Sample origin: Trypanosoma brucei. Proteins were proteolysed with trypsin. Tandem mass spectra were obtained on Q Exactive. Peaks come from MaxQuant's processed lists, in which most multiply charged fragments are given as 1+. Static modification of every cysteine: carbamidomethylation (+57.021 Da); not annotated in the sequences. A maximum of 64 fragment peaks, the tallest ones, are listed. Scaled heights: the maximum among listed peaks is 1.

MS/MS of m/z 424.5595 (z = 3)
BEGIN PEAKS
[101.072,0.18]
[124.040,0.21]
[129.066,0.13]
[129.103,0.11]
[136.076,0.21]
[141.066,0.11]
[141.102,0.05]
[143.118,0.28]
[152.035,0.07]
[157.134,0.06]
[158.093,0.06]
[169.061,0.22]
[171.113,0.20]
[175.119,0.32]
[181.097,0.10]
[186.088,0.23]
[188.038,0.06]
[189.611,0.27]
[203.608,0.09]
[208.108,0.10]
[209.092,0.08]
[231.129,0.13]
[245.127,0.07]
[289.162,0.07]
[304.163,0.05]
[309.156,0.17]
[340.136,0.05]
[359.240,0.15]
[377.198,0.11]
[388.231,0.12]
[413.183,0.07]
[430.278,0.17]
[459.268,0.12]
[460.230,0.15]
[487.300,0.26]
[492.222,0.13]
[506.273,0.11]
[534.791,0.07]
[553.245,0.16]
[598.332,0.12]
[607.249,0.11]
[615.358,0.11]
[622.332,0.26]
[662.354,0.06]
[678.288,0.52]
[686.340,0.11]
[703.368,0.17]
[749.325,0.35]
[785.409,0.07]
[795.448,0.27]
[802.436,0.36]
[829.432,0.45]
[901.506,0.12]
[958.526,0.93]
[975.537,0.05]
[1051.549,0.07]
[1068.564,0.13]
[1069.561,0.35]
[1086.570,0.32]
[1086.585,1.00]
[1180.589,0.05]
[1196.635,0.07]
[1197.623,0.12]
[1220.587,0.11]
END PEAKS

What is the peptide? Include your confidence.
GQQGVVSRPGMR [secure, 99%]

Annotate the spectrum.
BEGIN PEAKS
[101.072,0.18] [imm. Q]
[124.040,0.21] [unassigned]
[129.066,0.13] [unassigned]
[129.103,0.11] [unassigned]
[136.076,0.21] [unassigned]
[141.066,0.11] [unassigned]
[141.102,0.05] [unassigned]
[143.118,0.28] [unassigned]
[152.035,0.07] [unassigned]
[157.134,0.06] [unassigned]
[158.093,0.06] [a2]
[169.061,0.22] [b2-NH3]
[171.113,0.20] [unassigned]
[175.119,0.32] [y1]
[181.097,0.10] [unassigned]
[186.088,0.23] [b2]
[188.038,0.06] [unassigned]
[189.611,0.27] [unassigned]
[203.608,0.09] [unassigned]
[208.108,0.10] [unassigned]
[209.092,0.08] [unassigned]
[231.129,0.13] [unassigned]
[245.127,0.07] [unassigned]
[289.162,0.07] [unassigned]
[304.163,0.05] [unassigned]
[309.156,0.17] [unassigned]
[340.136,0.05] [unassigned]
[359.240,0.15] [unassigned]
[377.198,0.11] [unassigned]
[388.231,0.12] [unassigned]
[413.183,0.07] [unassigned]
[430.278,0.17] [unassigned]
[459.268,0.12] [unassigned]
[460.230,0.15] [y4]
[487.300,0.26] [unassigned]
[492.222,0.13] [unassigned]
[506.273,0.11] [unassigned]
[534.791,0.07] [y10-H2O²⁺]
[553.245,0.16] [unassigned]
[598.332,0.12] [unassigned]
[607.249,0.11] [unassigned]
[615.358,0.11] [unassigned]
[622.332,0.26] [unassigned]
[662.354,0.06] [unassigned]
[678.288,0.52] [unassigned]
[686.340,0.11] [y6-NH3]
[703.368,0.17] [y6]
[749.325,0.35] [unassigned]
[785.409,0.07] [y7-NH3]
[795.448,0.27] [unassigned]
[802.436,0.36] [y7]
[829.432,0.45] [unassigned]
[901.506,0.12] [y8]
[958.526,0.93] [y9]
[975.537,0.05] [unassigned]
[1051.549,0.07] [unassigned]
[1068.564,0.13] [y10-H2O]
[1069.561,0.35] [y10-NH3]
[1086.570,0.32] [unassigned]
[1086.585,1.00] [y10]
[1180.589,0.05] [unassigned]
[1196.635,0.07] [y11-H2O]
[1197.623,0.12] [y11-NH3]
[1220.587,0.11] [unassigned]
END PEAKS

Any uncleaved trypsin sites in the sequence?
No site was missed.

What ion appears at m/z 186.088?
m/z 186.088 is labelled b2, which refers to the first 2 residues (GQ), charge 1+.

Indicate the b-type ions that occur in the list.
b2.

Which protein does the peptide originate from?
PAB1-binding protein 1 (PBP1, Q57UZ7), residues 462 to 473.